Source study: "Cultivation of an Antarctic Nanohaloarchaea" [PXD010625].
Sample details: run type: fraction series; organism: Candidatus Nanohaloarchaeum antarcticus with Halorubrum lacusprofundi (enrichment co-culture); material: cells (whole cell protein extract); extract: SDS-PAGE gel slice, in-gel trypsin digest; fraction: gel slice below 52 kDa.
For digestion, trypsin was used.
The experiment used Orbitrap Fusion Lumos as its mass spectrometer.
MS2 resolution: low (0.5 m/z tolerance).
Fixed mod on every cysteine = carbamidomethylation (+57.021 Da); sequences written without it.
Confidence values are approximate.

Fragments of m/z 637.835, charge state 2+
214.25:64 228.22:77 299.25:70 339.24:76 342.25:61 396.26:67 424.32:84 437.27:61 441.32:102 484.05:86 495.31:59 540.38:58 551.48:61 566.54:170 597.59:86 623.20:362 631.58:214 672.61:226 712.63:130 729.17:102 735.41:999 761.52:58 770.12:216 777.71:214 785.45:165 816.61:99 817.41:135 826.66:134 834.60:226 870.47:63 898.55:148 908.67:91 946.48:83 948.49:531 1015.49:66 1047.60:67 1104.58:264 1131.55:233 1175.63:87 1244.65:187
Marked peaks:
228.22: b3
299.25: a4
424.32: b5-NH3
441.32: b5
540.38: b6
735.41: y5
817.41: y6-NH3
834.60: y6
948.49: y7
1047.60: y8
1104.58: y9
1175.63: y10
Best candidate: VAGVNVPWYNR
Confidence in the match: confident
Modified residues: none | Matched intensity: 43% | Cleavages seen: 6 of 10 | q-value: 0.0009